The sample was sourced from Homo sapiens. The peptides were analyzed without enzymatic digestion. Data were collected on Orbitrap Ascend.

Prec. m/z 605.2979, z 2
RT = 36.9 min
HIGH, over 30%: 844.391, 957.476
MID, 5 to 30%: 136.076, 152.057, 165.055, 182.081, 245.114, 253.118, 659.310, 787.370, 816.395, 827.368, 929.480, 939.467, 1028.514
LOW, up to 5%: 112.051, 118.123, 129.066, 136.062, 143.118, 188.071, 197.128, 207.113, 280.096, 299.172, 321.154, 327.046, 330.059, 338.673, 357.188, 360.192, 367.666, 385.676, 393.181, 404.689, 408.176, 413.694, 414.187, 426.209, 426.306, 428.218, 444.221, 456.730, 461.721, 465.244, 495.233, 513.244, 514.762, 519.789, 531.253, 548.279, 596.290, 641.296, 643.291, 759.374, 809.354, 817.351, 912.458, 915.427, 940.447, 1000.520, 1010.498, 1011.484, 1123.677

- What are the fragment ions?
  {"182.08": "y_1 +Y", "253.12": "y_2 +A", "357.19": "b_3 +REA", "444.22": "b_4 +S", "531.25": "b_5 +S", "659.31": "b_6 +Q", "787.37": "b_7 +Q", "844.39": "b_8 +G", "957.48": "b_9 +L", "1028.51": "b_10 +A", "514.76": "b_10^2", "426.21": "b_4-H2O", "513.24": "b_5-H2O", "641.30": "b_6-H2O", "321.15": "b_6-H2O^2", "385.68": "b_7-NH3^2", "827.37": "b_8-NH3", "413.69": "b_8-H2O^2", "414.19": "b_8-NH3^2", "939.47": "b_9-H2O", "940.45": "b_9-NH3", "1010.50": "b_10-H2O", "1011.48": "b_10-NH3", "759.37": "a_7", "816.40": "a_8", "929.48": "a_9", "1000.52": "a_10", "596.29": "precursor-H2O^2", "299.17": "internal-QGL", "136.08": "Imm-Y"}

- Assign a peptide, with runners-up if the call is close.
  REASSQQGLAY, 0.99

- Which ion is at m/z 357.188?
  Peak m/z 357.188 -> b_3: the first 3 residues (REA), charge 1+.

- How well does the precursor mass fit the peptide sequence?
  The deviation from the calculated m/z of 605.2966 is +2.2 ppm.

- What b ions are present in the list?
  b3, b4, b5, b6, b7, b8, b9 and b10.